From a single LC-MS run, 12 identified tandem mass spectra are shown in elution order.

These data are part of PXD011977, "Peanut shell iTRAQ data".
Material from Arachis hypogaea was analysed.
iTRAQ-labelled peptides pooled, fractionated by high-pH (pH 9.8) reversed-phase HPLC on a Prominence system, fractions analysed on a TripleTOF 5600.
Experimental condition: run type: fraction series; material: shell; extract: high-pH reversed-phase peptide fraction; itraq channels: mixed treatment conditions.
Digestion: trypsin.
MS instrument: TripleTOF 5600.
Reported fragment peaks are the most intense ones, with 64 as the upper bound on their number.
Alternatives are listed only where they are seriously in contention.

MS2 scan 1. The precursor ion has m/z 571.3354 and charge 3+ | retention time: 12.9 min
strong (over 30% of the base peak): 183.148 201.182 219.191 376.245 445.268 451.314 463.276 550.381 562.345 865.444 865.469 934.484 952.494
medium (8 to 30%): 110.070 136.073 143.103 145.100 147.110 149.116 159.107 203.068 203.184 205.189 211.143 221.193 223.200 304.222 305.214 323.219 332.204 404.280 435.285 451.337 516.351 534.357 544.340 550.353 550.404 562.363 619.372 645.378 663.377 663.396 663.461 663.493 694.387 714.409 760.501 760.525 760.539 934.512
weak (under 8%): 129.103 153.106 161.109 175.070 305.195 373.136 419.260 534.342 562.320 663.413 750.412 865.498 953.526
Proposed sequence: (+304.21)-ASVTSDSPLVK(+304.21)
Conf.: 99%
Labelled peaks: 451.314 [y1 +K(+304.21)]; 550.381 [y2 +V]; 663.461 [y3 +L]; 760.525 [y4 +P]; 376.245 [b1 +(+304.21)-A]; 463.276 [b2 +S]; 562.345 [b3 +V]; 663.396 [b4 +T]; 750.412 [b5 +S]; 865.469 [b6 +D]; 952.494 [b7 +S]; 445.268 [b2-18]; 544.340 [b3-18]; 645.378 [b4-18]; 934.484 [b7-18]; 435.285 [a2]; 534.357 [a3]; 183.148 [internal-PL-28]; 211.143 [internal-PL]

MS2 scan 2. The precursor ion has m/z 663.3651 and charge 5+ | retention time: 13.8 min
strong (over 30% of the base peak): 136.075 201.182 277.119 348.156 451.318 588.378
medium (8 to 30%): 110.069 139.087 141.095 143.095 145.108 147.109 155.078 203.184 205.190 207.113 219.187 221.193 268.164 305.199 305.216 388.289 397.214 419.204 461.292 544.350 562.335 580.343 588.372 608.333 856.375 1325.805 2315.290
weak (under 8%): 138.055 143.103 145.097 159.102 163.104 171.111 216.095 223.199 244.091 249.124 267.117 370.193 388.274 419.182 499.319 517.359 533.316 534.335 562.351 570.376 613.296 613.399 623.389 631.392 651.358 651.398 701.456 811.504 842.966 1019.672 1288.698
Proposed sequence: (+42.01)-AYAAM(+15.99)K(+304.21)PTK(+304.21)PGLEESQDQIHK(+304.21)
Conf.: 90%
Labelled peaks: 451.318 [y1 +K(+304.21)]; 588.378 [y2 +H]; 701.456 [y3 +I]; 2315.290 [y15]; 277.119 [b2 +(+42.01)-AY]; 348.156 [b3 +A]; 249.124 [a2]; 268.164 [internal-PGL]; 136.075 [imm Y]

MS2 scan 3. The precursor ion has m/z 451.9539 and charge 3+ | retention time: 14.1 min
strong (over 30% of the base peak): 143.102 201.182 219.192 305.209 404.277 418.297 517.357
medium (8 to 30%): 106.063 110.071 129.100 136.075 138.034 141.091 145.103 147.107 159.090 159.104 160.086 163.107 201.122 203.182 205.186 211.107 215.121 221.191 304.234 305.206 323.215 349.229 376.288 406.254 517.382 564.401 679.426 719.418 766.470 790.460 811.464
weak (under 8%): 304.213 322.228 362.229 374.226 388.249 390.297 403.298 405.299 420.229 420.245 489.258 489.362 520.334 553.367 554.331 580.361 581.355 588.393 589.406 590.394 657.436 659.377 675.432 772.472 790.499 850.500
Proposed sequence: (+304.21)-VIASDIK(+304.21)
Conf.: 95%
Labelled peaks: 564.401 [y2 +IK(+304.21)]; 679.426 [y3 +D]; 766.470 [y4 +S]; 404.277 [b1 +(+304.21)-V]; 517.357 [b2 +I]; 588.393 [b3 +A]; 675.432 [b4 +S]; 790.460 [b5 +D]; 657.436 [b4-18]; 376.288 [a1]; 489.362 [a2]; 305.209 [cleaved tag]

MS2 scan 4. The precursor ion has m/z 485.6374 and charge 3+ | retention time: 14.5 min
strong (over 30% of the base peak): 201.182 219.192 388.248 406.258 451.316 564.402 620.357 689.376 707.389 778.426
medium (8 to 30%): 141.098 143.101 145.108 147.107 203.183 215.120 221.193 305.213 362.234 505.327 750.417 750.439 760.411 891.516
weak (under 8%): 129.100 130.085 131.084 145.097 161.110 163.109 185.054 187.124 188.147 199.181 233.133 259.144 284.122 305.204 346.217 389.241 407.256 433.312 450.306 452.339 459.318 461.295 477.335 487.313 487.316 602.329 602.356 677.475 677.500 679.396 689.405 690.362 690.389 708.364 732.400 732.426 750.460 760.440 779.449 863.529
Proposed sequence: (+304.21)-TVDSALIK(+304.21)
Conf.: 95%
Labelled peaks: 451.316 [y1 +K(+304.21)]; 564.402 [y2 +I]; 677.475 [y3 +L]; 406.258 [b1 +(+304.21)-T]; 505.327 [b2 +V]; 620.357 [b3 +D]; 707.389 [b4 +S]; 778.426 [b5 +A]; 891.516 [b6 +L]; 487.316 [b2-18]; 602.356 [b3-18]; 689.376 [b4-18]; 760.411 [b5-18]; 477.335 [a2]; 679.396 [a4]; 305.213 [cleaved tag]

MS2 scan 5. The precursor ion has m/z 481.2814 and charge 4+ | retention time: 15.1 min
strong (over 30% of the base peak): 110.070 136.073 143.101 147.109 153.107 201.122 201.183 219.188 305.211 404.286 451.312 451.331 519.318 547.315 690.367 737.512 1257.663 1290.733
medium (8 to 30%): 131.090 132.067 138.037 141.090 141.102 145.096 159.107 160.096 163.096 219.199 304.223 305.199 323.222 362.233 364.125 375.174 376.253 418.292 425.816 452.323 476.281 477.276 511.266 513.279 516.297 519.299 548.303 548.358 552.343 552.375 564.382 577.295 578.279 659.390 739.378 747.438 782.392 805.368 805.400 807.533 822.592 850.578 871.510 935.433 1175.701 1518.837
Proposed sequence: (+304.21)-VDLDQRPELTK(+304.21)
Conf.: 99%
Labelled peaks: 451.312 [y1 +K(+304.21)]; 552.375 [y2 +T]; 1175.701 [y7]; 1290.733 [y8 +D]; 1518.837 [y10 +DL]; 404.286 [b1 +(+304.21)-V]; 519.299 [b2 +D]; 516.297 [b6(2+)]; 1257.663 [b8 +PE]; 305.211 [cleaved tag]

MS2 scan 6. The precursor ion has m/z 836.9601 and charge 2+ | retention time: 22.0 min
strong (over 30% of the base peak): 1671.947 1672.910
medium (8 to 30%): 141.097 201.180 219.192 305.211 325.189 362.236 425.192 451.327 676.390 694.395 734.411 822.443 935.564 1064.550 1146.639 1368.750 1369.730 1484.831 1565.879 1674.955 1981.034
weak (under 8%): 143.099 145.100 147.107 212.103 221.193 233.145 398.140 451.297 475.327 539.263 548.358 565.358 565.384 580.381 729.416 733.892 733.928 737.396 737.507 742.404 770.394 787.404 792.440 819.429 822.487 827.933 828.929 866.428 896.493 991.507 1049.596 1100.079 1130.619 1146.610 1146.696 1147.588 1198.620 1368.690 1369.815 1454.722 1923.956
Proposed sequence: (+304.21)-GIMMENIEK(+304.21)
Conf.: 90%
Labelled peaks: 451.327 [y1 +K(+304.21)]; 1198.620 [y7]; 362.236 [b1 +(+304.21)-G]; 475.327 [b2 +I]; 737.396 [b4 +MM]; 866.428 [b5 +E]

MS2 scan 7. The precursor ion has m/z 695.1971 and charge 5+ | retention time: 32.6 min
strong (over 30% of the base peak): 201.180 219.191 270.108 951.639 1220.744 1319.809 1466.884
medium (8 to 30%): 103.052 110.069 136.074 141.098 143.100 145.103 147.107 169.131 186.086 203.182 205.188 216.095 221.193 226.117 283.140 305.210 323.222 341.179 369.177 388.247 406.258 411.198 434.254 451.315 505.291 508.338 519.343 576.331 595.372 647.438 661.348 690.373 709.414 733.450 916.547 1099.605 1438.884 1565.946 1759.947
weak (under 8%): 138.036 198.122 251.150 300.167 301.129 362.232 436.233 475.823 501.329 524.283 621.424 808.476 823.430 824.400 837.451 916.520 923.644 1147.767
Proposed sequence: (+304.21)-TLK(+304.21)PGDVFVFPQGQLHYQVNSGK(+304.21)
Conf.: 99%
Labelled peaks: 451.315 [y1 +K(+304.21)]; 508.338 [y2 +G]; 595.372 [y3 +S]; 709.414 [y4 +N]; 808.476 [y5 +V]; 1099.605 [y7 +YQ]; 1759.947 [y13]; 406.258 [b1 +(+304.21)-T]; 519.343 [b2 +L]; 951.639 [b3 +K(+304.21)]; 1220.744 [b6 +PGD]; 1319.809 [b7 +V]; 1466.884 [b8 +F]; 1565.946 [b9 +V]; 823.430 [y12-17(2+)]; 501.329 [b2-18]; 923.644 [a3]; 1438.884 [a8]; 186.086 [internal-QG]; 198.122 [internal-PQ-28]; 226.117 [internal-PQ]; 251.150 [internal-LH]; 270.108 [internal-PGD]; 283.140 [internal-PQG]; 301.129 [internal-HY]; 369.177 [internal-PGDV]; 411.198 [internal-PQGQ]; 524.283 [internal-PQGQL]; 110.069 [imm H]; 136.074 [imm Y]; 305.210 [cleaved tag]

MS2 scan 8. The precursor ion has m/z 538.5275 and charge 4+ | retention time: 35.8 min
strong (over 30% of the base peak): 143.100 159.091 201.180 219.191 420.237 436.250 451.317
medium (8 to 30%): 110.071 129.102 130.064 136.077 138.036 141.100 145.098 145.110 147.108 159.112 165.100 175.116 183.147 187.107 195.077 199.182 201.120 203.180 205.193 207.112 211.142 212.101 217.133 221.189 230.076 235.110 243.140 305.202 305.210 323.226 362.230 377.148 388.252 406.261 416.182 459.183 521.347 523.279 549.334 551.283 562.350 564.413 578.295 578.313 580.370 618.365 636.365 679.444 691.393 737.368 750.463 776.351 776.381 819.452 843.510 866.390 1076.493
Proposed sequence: (+304.21)-DMWEETSFQLEK(+304.21)
Conf.: 99%
Labelled peaks: 451.317 [y1 +K(+304.21)]; 580.370 [y2 +E]; 420.237 [b1 +(+304.21)-D]; 551.283 [b2 +M]; 737.368 [b3 +W]; 866.390 [b4 +E]; 562.350 [y2-18]; 523.279 [a2]; 159.091 [imm W]

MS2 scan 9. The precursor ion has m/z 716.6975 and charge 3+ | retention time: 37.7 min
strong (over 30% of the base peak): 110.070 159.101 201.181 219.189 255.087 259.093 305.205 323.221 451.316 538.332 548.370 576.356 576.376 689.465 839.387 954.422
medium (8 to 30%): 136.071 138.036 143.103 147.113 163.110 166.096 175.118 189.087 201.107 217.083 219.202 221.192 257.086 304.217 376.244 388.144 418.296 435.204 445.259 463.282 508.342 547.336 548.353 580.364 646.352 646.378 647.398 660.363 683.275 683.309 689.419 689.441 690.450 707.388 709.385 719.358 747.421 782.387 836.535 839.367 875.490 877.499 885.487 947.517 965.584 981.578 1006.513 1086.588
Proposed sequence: (+304.21)-ASILFQETDGVSEYER
Conf.: 99%
Labelled peaks: 175.118 [y1 +R]; 683.309 [y5]; 839.387 [y7 +GV]; 954.422 [y8 +D]; 376.244 [b1 +(+304.21)-A]; 463.282 [b2 +S]; 576.356 [b3 +I]; 689.441 [b4 +L]; 836.535 [b5 +F]; 548.370 [a3]

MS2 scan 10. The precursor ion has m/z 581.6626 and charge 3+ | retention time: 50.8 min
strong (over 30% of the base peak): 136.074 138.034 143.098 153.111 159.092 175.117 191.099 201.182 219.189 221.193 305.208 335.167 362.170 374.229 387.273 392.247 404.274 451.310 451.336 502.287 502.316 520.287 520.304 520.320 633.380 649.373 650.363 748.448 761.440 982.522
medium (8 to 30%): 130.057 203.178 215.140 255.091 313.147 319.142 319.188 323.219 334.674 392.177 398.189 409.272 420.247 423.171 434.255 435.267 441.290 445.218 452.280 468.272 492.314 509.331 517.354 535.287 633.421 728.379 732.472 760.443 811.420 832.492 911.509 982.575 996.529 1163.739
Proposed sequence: (+304.21)-SQIQAYVFDVIR
Conf.: 99%
Labelled peaks: 175.117 [y1 +R]; 387.273 [y3 +VI]; 649.373 [y5 +FD]; 748.448 [y6 +V]; 911.509 [y7 +Y]; 982.522 [y8 +A]; 392.247 [b1 +(+304.21)-S]; 520.304 [b2 +Q]; 633.380 [b3 +I]; 761.440 [b4 +Q]; 832.492 [b5 +A]; 502.287 [b2-18]; 492.314 [a2]; 362.170 [internal-VFD]; 136.074 [imm Y]

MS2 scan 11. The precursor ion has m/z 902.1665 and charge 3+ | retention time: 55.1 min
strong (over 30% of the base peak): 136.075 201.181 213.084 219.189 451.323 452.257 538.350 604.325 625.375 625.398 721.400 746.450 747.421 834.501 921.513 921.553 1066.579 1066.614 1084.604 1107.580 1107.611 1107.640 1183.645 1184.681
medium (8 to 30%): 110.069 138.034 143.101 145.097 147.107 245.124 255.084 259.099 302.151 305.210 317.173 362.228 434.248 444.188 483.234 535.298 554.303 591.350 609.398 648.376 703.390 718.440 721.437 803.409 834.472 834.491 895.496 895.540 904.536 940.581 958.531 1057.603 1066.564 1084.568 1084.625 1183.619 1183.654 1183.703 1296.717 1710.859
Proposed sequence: (+304.21)-ETSVLSYVLMGIPDGNVSSK(+304.21)
Conf.: 99%
Labelled peaks: 451.323 [y1 +K(+304.21)]; 538.350 [y2 +S]; 625.375 [y3 +S]; 895.496 [y6 +GNV]; 1107.580 [y8 +PD]; 554.303 [y8(2+)]; 434.248 [b1 +(+304.21)-E]; 535.298 [b2 +T]; 721.400 [b4 +SV]; 834.491 [b5 +L]; 921.513 [b6 +S]; 1084.568 [b7 +Y]; 1183.654 [b8 +V]; 1296.717 [b9 +L]; 604.325 [b3-18]; 703.390 [b4-18]; 1066.579 [b7-18]; 302.151 [internal-LMG]; 136.075 [imm Y]; 305.210 [cleaved tag]

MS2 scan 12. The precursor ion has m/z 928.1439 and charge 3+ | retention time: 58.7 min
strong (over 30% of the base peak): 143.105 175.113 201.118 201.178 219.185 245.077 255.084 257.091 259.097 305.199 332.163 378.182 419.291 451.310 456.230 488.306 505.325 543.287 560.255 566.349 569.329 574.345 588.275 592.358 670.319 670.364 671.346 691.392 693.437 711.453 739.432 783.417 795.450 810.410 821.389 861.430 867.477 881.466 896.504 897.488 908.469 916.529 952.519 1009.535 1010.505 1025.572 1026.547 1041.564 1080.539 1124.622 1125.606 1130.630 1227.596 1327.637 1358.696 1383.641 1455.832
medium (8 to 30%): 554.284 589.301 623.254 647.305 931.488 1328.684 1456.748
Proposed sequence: (+304.21)-ISSFQTDEDPSFVELLFQYGR
Conf.: 99%
Labelled peaks: 670.319 [y5]; 783.417 [y6 +L]; 896.504 [y7 +L]; 1124.622 [y9 +VE]; 1358.696 [y11 +SF]; 505.325 [b2 +(+304.21)-IS]; 592.358 [b3 +S]; 739.432 [b4 +F]; 867.477 [b5 +Q]; 1327.637 [b9]; 378.182 [y3-17]; 554.284 [y9-17(2+)]; 671.346 [y11-17(2+)]; 574.345 [b3-18]; 332.163 [internal-PSF]